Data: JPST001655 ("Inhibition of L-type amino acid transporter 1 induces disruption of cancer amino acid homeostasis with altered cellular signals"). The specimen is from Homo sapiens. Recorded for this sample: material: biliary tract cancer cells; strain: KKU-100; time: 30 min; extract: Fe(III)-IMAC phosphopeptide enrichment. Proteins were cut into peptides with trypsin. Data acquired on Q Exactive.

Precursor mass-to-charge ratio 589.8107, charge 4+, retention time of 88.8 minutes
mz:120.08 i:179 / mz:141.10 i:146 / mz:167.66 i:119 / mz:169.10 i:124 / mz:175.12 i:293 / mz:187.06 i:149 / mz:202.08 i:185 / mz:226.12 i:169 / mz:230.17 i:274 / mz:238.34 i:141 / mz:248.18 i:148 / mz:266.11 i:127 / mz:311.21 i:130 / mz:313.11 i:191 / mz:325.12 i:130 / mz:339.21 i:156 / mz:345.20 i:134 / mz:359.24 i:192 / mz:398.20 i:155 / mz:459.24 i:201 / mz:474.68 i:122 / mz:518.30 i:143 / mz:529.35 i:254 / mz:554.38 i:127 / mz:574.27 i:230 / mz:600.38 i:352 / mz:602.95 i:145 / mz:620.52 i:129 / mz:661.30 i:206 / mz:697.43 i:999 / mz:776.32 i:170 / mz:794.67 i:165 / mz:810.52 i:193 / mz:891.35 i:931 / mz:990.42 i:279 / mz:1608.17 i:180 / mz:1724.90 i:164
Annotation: 175.12 (y1), 359.24 (y3), 529.35 (y5), 600.38 (y6), 697.43 (y7), 810.52 (y8), 345.20 (b1), 459.24 (b2), 574.27 (b3), 661.30 (b4), 776.32 (b5), 891.35 (b6), 990.42 (b7), 141.10 (internal PA-CO), 169.10 (internal PA), 202.08 (internal SN), 226.12 (internal PAG), 230.17 (intact tag)
Putative IDs:
1. [TMT6plex]-DNDSDDVESNLLLPAGIALR (prob. 0.99)
Modified residues: a TMT 6/10/11-plex tag on the N-terminus | Intensity explained: 66% | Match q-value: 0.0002 | Source protein: Myoferlin (MYOF, Q9NZM1) | Location: 337-356 | Order not fixed by the main ion series: E8-L12, G16-I17, A18-L19